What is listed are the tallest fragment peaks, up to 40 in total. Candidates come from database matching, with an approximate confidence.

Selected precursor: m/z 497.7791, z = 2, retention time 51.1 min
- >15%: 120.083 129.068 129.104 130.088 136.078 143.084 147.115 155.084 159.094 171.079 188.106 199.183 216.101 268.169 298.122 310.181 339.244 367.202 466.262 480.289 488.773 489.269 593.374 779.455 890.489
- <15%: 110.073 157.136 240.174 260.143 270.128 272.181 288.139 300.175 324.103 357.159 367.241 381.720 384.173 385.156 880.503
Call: NTWLLGYK (0.99)
Modified residues: none
Mass error: +15.3 ppm
Explained intensity: 68%
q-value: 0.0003
Stretches of unproven order: none
Peak labels:
| m/z | ion |
|---|---|
| 129.104 | y1-H2O |
| 130.088 | y1-NH3 |
| 136.078 | immonium Y |
| 147.115 | y1 |
| 159.094 | immonium W |
| 188.106 | a2 |
| 216.101 | b2 |
| 260.143 | int. TW-CO |
| 270.128 | int. TW-H2O |
| 272.181 | int. WL-CO |
| 288.139 | int. TW |
| 300.175 | int. WL |
| 310.181 | y2 |
| 367.202 | y3 |
| 381.720 | y6-NH3^2+ |
| 384.173 | b3-H2O |
| 385.156 | b3-NH3 |
| 480.289 | y4 |
| 488.773 | p-H2O^2+ |
| 489.269 | p-NH3^2+ |
| 593.374 | y5 |
| 779.455 | y6 |
| 880.503 | y7 |

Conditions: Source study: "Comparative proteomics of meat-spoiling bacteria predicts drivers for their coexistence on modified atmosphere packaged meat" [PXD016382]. Experimental condition: material: bacterial cells; medium: meat simulation medium; time: exponential growth phase. The digest was prepared with trypsin. The mass spectrometer used was Q Exactive HF-X, with HCD as the fragmentation method.